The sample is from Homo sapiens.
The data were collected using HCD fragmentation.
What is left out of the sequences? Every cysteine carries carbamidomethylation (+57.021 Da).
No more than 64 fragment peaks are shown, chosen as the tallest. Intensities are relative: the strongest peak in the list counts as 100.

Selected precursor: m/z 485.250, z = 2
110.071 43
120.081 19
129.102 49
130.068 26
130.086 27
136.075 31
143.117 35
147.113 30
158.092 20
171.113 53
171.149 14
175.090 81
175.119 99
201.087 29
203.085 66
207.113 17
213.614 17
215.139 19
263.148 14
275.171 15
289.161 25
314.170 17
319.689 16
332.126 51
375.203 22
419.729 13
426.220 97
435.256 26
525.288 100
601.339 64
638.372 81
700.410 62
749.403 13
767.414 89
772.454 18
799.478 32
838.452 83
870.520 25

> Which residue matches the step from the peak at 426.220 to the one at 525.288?
That is a gap of 99.068, so it matches valine (V) (residue mass 99.068).

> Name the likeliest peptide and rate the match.
MAELVHNR, very strong

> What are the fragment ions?
110.071  H immonium
158.092  y1-NH3
175.090  a2
175.119  y1
201.087  int. AE
203.085  b2
263.148  y4^2+
289.161  y2
314.170  int. AEL
319.689  y5^2+
332.126  b3
375.203  y6-H2O^2+
419.729  y7^2+
426.220  y3
525.288  y4
638.372  y5
749.403  y6-H2O
767.414  y6
838.452  y7

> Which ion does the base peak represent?
m/z 525.288 is identified as y4, representing the last 4 residues (VHNR), charge 1+.

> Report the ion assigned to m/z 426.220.
m/z 426.220 is due to y3, that is, the last 3 residues (HNR), charge 1+.

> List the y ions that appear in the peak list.
y1, y2, y3, y4, y5, y6 and y7.

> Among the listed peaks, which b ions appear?
b2 and b3.